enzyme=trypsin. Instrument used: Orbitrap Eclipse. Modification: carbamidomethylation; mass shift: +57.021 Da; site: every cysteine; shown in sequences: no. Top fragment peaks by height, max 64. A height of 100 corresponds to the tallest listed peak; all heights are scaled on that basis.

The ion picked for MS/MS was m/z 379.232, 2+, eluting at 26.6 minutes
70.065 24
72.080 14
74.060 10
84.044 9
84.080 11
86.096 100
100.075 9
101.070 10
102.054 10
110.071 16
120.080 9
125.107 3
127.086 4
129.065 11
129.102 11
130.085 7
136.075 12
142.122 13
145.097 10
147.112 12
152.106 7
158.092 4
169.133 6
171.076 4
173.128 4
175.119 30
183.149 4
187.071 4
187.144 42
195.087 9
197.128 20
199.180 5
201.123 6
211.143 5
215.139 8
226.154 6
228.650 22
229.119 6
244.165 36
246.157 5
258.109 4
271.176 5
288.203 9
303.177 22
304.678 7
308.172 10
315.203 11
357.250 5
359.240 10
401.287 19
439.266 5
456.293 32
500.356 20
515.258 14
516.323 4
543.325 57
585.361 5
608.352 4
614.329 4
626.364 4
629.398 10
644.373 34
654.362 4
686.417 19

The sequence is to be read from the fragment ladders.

A neutral mass of 756.449 Da follows from the precursor at m/z 379.232 with charge 2+.

y ladder, starting at 19.018 for water plus a proton, read from the C-terminus:
y1 175.119: +156.101 = R
y2 246.157: +71.038 = A
y3 359.240: +113.083 = L/I
y4 456.293: +97.053 = P
y5 543.325: +87.032 = S
y6 644.373: +101.048 = T
Last y ion to whole peptide (MH+): 113.08 = L/I

Sequence matched: LTSPLAR (theoretical mass 756.449 Da). The steps do not tell L from I, so the letters chosen there are not shown by the ladders.

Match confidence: 99%
Identified fragments: immonium P 70.065, immonium T 74.060, immonium L/I 86.096, y1-NH3 158.092, y1 175.119, internal PL-CO 183.149, a2 187.144, b2-H2O 197.128, internal PL 211.143, b2 215.139, y4++ 228.650, y2 246.157, y3 359.240, y4-NH3 439.266, y4 456.293, y5 543.325, y6-H2O 626.364, y6 644.373